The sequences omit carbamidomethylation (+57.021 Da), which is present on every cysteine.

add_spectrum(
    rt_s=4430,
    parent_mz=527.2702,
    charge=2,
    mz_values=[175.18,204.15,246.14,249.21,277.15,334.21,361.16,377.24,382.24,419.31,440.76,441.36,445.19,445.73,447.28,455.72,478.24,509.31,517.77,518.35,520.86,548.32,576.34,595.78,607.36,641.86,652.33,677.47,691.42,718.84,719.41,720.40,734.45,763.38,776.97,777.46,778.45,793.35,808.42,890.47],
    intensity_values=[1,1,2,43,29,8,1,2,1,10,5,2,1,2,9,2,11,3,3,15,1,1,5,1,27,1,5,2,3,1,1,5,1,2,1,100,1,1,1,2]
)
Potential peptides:
* YLGLETMAR [confident, 99%]
Modified residues: none; Monoisotopic mass: 1052.5325 Da; Precursor error: -6.3 ppm; Explained intensity: 86%; Cleavages seen: 8 of 8; From protein: AP-2 complex subunit alpha (AB1Y20_018415, A0AB34JRK4); Organism: Prymnesium parvum; Stretches of unproven order: none
Peak annotations: y1+ = 175.18, y2+ = 246.14, y3+ = 377.24, y4+ = 478.24, y5+ = 607.36, y6+ = 720.40, y7+ = 777.46, y8+ = 890.47, b2+ = 277.15, b3+ = 334.21, b4+ = 447.28, b5+ = 576.34, b7+ = 808.42, a2+ = 249.21, a4+ = 419.31, prec-H2O++ = 518.35, y7+ 13C = 778.45

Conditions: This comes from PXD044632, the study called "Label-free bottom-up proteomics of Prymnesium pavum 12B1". The biological source of the sample is Prymnesium parvum. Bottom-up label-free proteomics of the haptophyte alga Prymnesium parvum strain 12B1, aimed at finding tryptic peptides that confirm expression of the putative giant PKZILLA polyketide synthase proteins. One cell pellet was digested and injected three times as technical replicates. Sample conditions: strain: 12B1; material: lyophilized cell pellet; extract: tryptic peptides (urea/SDS lysate). Peptides were produced with trypsin as the protease. Instrument: Orbitrap Fusion (fragmentation by CID). Fragments were measured at unit resolution, so match them within 0.5 m/z.